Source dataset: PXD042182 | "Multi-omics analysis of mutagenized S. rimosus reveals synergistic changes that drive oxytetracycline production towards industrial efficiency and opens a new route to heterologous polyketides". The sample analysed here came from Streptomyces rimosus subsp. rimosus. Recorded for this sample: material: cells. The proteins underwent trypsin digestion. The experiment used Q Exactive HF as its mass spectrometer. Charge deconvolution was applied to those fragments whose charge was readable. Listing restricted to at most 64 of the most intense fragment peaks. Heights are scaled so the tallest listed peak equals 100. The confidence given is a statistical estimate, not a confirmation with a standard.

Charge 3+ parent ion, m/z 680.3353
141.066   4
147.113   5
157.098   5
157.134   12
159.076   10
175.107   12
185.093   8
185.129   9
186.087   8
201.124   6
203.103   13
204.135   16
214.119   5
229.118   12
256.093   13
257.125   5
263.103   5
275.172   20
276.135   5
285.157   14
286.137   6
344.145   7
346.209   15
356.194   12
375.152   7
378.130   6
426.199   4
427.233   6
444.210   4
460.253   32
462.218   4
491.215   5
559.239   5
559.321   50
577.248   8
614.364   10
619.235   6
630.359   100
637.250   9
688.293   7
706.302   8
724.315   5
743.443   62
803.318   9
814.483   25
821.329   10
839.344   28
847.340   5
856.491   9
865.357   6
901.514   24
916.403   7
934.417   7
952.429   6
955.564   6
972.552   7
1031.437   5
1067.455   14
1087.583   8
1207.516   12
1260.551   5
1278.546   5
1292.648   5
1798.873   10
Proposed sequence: TTTGTDFDLDASAIAVNAAGK
Match probability: 99%
Next best: none found
Calculated monoisotopic mass: 2037.9855 Da; Explained intensity: 83%; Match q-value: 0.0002; Protein match: General stress protein 16U (yceD5, A0ABY3Z090); Location: 33-53; Taxon: Streptomyces rimosus; Measured neutral mass: 2037.984 Da; Stretches of unproven order: T3-T5
Assignments: [(630.359, "y7"), (743.443, "y8"), (559.321, "y6"), (460.253, "y5"), (839.344, "b8"), (814.483, "y9"), (901.514, "y10"), (275.172, "y3"), (204.135, "y2"), (346.209, "y4"), (285.157, "internal AVN"), (1067.455, "b10"), (203.103, "b2"), (229.118, "internal DL"), (157.134, "internal AI-28"), (175.107, "a2"), (356.194, "internal AVNA"), (1207.516, "b12-18"), (821.329, "b8-18"), (159.076, "internal TG"), (185.129, "internal AI"), (577.248, "b6"), (1087.583, "y12"), (706.302, "b7-18"), (186.087, "internal NA"), (185.093, "b2-18"), (344.145, "internal DLD"), (972.552, "y11"), (375.152, "internal TGTD"), (934.417, "b9-18"), (952.429, "b9"), (286.137, "b3-18"), (201.124, "internal DL-28"), (378.130, "internal DFD"), (147.113, "y1"), (263.103, "internal DF"), (559.239, "b6-18"), (257.125, "internal NAA"), (724.315, "b7"), (491.215, "internal DFDL"), (214.119, "internal VN"), (1278.546, "b13-18"), (444.210, "b5-18"), (462.218, "b5"), (141.066, "internal TG-18")]